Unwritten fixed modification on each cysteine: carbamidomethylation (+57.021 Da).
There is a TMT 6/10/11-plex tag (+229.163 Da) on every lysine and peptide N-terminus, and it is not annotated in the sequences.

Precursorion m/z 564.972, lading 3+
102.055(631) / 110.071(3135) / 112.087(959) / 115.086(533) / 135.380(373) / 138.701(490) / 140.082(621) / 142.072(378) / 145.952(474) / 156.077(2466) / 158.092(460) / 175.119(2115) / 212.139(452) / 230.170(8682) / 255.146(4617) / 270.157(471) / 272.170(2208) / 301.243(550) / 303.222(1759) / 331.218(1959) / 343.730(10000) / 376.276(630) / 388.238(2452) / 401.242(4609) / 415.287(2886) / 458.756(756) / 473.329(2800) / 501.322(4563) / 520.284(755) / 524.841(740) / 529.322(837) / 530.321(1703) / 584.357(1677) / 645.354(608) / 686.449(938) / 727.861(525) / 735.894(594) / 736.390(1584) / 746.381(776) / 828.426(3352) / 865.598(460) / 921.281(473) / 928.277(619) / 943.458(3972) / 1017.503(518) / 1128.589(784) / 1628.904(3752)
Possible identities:
1. TGLM(+15.99)EDDGKPR | secure
Theoretical neutral mass: 1691.8918 Da
Explained intensity: 72%
Bond coverage: 8 of 10
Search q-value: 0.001
Protein: Ribosomal protein S6 kinase alpha-1 (RPS6KA1, Q15418)
Position in protein: 384-394
Organism: Homo sapiens
Specificity: one end was not made by the enzyme
Order taken from the database: M4-E5, G8-K9
Peak assignments: 102.06 imm(E), 112.09 imm(R-NH3), 158.09 y(1)-NH3, 175.12 y(1), 230.17 intact tag, 255.15 y(2)-NH3, 272.17 y(2), 303.22 a(1), 331.22 b(1), 343.73 y(4)++, 388.24 b(2), 401.24 y(5)++, 415.29 int. GK, 458.76 y(6)++, 473.33 a(3), 501.32 b(3), 584.36 b(4)-CH4SO, 686.45 y(4), 828.43 b(6)-CH4SO, 943.46 b(7)-CH4SO, 1128.59 y(8)-CH4SO

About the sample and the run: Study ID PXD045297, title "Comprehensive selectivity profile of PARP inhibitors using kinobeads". Taxon: Homo sapiens. Lysate mix (HEK293, K-562, placenta, HepG2) incubated with kinobeads and inhibitor dose series (30 uM start, 5-fold dilution); TMT labelled, no offline fractionation, Orbitrap LC-MS/MS. Sample conditions: material: lysate mix of HEK293, K-562, HepG2 cells and placenta; method: kinobeads pull-down, TMT labelled. Peptides were generated by digestion with trypsin.